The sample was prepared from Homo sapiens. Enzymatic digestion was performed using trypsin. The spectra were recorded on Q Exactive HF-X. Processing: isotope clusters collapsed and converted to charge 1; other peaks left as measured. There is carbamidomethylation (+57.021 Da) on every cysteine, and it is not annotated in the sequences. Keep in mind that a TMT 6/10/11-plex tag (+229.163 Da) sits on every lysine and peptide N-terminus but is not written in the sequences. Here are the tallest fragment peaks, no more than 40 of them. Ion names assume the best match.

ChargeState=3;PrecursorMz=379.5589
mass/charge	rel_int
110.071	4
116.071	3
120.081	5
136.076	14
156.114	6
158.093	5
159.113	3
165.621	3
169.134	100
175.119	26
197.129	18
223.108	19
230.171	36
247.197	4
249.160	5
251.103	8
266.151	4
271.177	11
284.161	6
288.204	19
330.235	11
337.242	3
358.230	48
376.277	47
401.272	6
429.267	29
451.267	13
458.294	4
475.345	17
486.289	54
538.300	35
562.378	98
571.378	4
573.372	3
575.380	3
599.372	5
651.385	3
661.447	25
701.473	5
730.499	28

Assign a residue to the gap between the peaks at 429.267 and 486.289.
They sit 57.022 apart, and that matches glycine (G) (residue mass 57.021).

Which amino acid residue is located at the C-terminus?
The residue is arginine (R).

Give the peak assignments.
136.076 imm. Y | 158.093 y1-NH3 | 175.119 y1 | 230.171 tag ion | 271.177 y2-NH3 | 288.204 y2 | 330.235 a1 | 358.230 b1 | 401.272 a2 | 429.267 b2 | 451.267 y3 | 458.294 a3 | 486.289 b3 | 538.300 y4 | 571.378 a4 | 599.372 b4 | 651.385 y5

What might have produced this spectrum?
QAGLSYIR
Posterior probability: 99%
Other possibilities: none